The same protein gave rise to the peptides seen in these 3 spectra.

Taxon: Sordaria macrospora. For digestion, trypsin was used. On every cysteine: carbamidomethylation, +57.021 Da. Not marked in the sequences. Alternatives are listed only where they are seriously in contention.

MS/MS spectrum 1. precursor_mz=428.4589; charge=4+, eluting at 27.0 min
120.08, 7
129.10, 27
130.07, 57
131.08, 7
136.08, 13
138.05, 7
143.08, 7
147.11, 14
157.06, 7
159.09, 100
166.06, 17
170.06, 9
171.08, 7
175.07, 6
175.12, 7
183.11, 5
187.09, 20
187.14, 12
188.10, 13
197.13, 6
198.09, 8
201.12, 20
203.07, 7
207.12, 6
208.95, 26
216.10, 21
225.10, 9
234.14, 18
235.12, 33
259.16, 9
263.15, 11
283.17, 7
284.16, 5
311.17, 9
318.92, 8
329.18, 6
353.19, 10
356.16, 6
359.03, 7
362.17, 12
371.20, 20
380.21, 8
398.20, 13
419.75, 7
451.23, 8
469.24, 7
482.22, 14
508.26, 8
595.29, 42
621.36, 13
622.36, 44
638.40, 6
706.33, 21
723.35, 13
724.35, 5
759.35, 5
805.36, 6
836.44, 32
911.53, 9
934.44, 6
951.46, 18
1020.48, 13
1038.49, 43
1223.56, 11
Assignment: NTLSAWSDLQSHHSK
Conf.: almost certain
Close rivals: n/a
Explained peaks: 147.11 [y1], 234.14 [y2], 371.20 [y3], 508.26 [y4], 595.29 [y5], 723.35 [y6], 836.44 [y7], 951.46 [y8], 1038.49 [y9], 216.10 [b2], 329.18 [b3], 129.10 [y1-H2O], 353.19 [y3-H2O], 706.33 [y6-NH3], 934.44 [y8-NH3], 1020.48 [y9-H2O], 198.09 [b2-H2O], 311.17 [b3-H2O], 398.20 [b4-H2O], 469.24 [b5-H2O], 188.10 [a2], 175.07 [int(SD-CO)], 183.11 [int(LS-H2O)], 201.12 [int(LS)], 203.07 [int(SD)], 225.10 [int(SH)], 159.09 [imm W]

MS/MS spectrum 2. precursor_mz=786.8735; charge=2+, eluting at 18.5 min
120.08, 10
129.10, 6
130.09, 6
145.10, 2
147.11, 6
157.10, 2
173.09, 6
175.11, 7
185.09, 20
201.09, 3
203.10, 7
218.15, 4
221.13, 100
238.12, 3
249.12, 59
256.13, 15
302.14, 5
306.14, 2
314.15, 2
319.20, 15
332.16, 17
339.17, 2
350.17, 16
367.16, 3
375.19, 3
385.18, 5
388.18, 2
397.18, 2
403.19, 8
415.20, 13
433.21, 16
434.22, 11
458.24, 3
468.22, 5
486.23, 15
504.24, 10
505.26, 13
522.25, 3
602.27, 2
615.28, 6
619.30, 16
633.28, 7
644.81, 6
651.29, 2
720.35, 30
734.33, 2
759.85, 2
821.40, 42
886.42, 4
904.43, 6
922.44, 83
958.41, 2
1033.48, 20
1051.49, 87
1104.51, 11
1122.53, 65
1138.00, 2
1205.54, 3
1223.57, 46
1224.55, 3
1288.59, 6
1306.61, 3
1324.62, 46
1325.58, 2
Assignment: TFTTAETTTNAN(deam)TAK
Conf.: almost certain
Close rivals: n/a
Explained peaks: 147.11 [y1], 218.15 [y2], 319.20 [y3], 434.22 [y4], 505.26 [y5], 619.30 [y6], 720.35 [y7], 821.40 [y8], 922.44 [y9], 1051.49 [y10], 1122.53 [y11], 1223.57 [y12], 1324.62 [y13], 249.12 [b2], 350.17 [b3], 651.29 [b6], 129.10 [y1-H2O], 130.09 [y1-NH3], 602.27 [y6-NH3], 904.43 [y9-H2O], 1033.48 [y10-H2O], 1104.51 [y11-H2O], 1306.61 [y13-H2O], 332.16 [b3-H2O], 433.21 [b4-H2O], 504.24 [b5-H2O], 633.28 [b6-H2O], 734.33 [b7-H2O], 221.13 [a2], 145.10 [int(TA-CO)], 173.09 [int(TA)], 175.11 [int(TT-CO)], 185.09 [int(TT-H2O)], 201.09 [int(AE)], 203.10 [int(TT)], 302.14 [int(TAE)], 388.18 [int(TTNA)], 120.08 [imm F]

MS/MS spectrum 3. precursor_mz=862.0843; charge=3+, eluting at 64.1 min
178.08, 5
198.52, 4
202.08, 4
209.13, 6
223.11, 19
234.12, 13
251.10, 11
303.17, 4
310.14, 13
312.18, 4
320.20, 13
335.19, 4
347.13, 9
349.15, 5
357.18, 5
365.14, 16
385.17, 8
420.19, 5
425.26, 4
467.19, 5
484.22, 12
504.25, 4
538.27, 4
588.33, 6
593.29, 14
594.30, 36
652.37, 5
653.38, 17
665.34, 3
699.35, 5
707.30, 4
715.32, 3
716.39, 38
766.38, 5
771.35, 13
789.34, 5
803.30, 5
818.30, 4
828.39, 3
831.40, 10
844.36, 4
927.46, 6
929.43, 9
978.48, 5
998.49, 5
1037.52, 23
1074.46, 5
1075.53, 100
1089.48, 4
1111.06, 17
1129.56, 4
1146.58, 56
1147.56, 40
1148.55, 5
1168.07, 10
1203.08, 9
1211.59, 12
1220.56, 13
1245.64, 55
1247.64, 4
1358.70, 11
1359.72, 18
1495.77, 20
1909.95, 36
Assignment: YSNFYNAQTHLVAPFDQYLHR
Conf.: almost certain
Close rivals: n/a
Explained peaks: 312.18 [y2], 425.26 [y3], 588.33 [y4], 716.39 [y5], 831.40 [y6], 978.48 [y7], 1075.53 [y8], 538.27 [y8++], 1146.58 [y9], 1245.64 [y10], 1358.70 [y11], 1495.77 [y12], 1909.95 [y16], 251.10 [b2], 365.14 [b3], 1089.48 [b9], 699.35 [y5-NH3], 1129.56 [y9-NH3], 347.13 [b3-H2O], 223.11 [a2], 202.08 [int(SN)]

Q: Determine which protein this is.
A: Glucose-6-phosphate isomerase (SMACR_00816, A0A8S9A3C7).

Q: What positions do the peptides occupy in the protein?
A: NTLSAWSDLQSHHSK (5-19), TFTTAETTTNANTAK (224-238), YSNFYNAQTHLVAPFDQYLHR (339-359).

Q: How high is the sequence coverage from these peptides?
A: Coverage 9% (51/561 residues).